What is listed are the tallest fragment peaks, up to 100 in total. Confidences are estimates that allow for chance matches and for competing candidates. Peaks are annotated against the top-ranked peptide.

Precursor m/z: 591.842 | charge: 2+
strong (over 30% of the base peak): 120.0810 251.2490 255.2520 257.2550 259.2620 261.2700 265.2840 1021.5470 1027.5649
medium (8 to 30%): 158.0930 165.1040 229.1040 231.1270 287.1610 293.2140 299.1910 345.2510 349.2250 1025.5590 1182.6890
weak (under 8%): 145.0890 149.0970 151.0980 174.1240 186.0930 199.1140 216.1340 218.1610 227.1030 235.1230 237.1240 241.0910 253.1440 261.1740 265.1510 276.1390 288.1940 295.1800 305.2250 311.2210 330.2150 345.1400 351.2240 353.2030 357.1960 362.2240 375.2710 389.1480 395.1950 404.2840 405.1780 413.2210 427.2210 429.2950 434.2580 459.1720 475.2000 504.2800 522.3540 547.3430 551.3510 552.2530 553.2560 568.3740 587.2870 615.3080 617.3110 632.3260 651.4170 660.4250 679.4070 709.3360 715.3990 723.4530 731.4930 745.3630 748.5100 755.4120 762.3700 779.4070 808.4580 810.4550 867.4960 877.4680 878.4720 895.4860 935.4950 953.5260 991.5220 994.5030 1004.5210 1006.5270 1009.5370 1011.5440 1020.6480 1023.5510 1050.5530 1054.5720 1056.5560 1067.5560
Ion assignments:
120.0810	immonium F
158.0930	y1-NH3
404.2840	b1
504.2800	y4
551.3510	b2
615.3080	y5-NH3
651.4170	a3
679.4070	b3
762.3700	y6-NH3
779.4070	y6
808.4580	b4
867.4960	a5
877.4680	b5-H2O
878.4720	b5-NH3
895.4860	b5
1182.6890	prec
Likeliest peptide: [TMTpro]-VFQESLR - 0.60 or [TMTpro]-VFQESIR - 0.30
The I/L forms fit the peaks equally well.

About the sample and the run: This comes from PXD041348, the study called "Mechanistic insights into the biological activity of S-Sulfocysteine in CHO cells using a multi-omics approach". The sample is from Cricetulus griseus. The digestion used trypsin. The instrument used was timsTOF Pro.